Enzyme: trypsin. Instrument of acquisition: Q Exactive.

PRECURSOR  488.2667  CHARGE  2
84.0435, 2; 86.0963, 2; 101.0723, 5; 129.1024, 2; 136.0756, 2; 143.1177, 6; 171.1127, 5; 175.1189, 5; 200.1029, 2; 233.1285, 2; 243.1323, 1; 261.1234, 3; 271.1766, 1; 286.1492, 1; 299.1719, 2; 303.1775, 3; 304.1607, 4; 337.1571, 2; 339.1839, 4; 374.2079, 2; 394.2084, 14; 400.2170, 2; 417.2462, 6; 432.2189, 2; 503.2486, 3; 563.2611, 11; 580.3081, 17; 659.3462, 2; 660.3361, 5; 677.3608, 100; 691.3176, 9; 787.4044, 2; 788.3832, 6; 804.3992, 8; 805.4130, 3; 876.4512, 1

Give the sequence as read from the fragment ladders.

The neutral mass calculated from the precursor m/z 488.2667 and charge 2+ is 974.519 Da.

y series, reading in from the C-terminus, initial value water plus a proton (19.018):
y1 175.1189: +156.1011 = R
y2 304.1607: +129.0418 = E
y3 417.2462: +113.0855 = L/I
y4 580.3081: +163.0619 = Y
y5 677.3608: +97.0527 = P
y6 805.4130: +128.0522 = Q
y7 876.4512: +71.0382 = A
From the final y ion to the full peptide (MH+): 99.07 = V

b series, reading in from the N-terminus, initial value a proton (1.007):
b2 171.1127: +170.1054 = a gap that could be A + V, or G + L/I
b3 299.1719: +128.0592 = Q

The matching sequence is VAQPYLER, which has a calculated mass of 974.519 Da. The mass differences alone cannot distinguish L from I.

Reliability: 99%
Peak labels: immonium E-H2O at 84.0435, immonium L/I at 86.0963, immonium Q at 101.0723, immonium Y at 136.0756, a2 at 143.1177, b2 at 171.1127, y1 at 175.1189, int(AQ) at 200.1029, int(PY-CO) at 233.1285, int(LE) at 243.1323, int(PY) at 261.1234, a3 at 271.1766, y2-H2O at 286.1492, b3 at 299.1719, y2 at 304.1607, y5++ at 339.1839, int(PYL) at 374.2079, y6-H2O++ at 394.2084, y3-NH3 at 400.2170, y3 at 417.2462, int(PYLE) at 503.2486, y4 at 580.3081, y5-H2O at 659.3462, y5-NH3 at 660.3361, y5 at 677.3608, y6-H2O at 787.4044, y6 at 805.4130, y7 at 876.4512